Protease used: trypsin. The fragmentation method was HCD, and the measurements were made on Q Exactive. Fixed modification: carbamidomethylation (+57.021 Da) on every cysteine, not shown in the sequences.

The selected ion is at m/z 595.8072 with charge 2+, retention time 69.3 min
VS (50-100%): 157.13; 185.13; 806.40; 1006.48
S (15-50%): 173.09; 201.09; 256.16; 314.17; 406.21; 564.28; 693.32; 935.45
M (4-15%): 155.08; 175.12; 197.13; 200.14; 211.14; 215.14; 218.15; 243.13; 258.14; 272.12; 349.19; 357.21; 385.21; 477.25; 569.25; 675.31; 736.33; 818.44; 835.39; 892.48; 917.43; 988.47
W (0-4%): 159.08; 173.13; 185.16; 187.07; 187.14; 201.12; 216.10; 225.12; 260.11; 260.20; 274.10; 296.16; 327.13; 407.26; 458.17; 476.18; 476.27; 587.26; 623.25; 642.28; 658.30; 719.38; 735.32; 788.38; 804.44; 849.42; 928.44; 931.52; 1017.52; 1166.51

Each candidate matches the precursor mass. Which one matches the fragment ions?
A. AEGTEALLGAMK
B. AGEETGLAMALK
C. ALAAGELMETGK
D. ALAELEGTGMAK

D, that is, ALAELEGTGMAK.

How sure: firm, 99%
Assignments: {"y(2)": 218.15, "y(3)": 349.19, "y(4)": 406.21, "y(6)": 564.28, "y(7)": 693.32, "y(8)": 806.40, "y(9)": 935.45, "y(10)": 1006.48, "b(2)": 185.13, "b(3)": 256.16, "b(4)": 385.21, "y(2)-H2O": 200.14, "y(2)-NH3": 201.12, "y(7)-H2O": 675.31, "y(9)-H2O": 917.43, "y(10)-H2O": 988.47, "a(2)": 157.13, "a(4)": 357.21, "internal-GT": 159.08, "internal-AE-CO": 173.09, "internal-EG": 187.07, "internal-AE": 201.09, "internal-EL-CO": 215.14, "internal-GTG": 216.10, "internal-EL-H2O": 225.12, "internal-EL": 243.13, "internal-GMA": 260.11, "internal-LAE-H2O": 296.16, "internal-LAE": 314.17}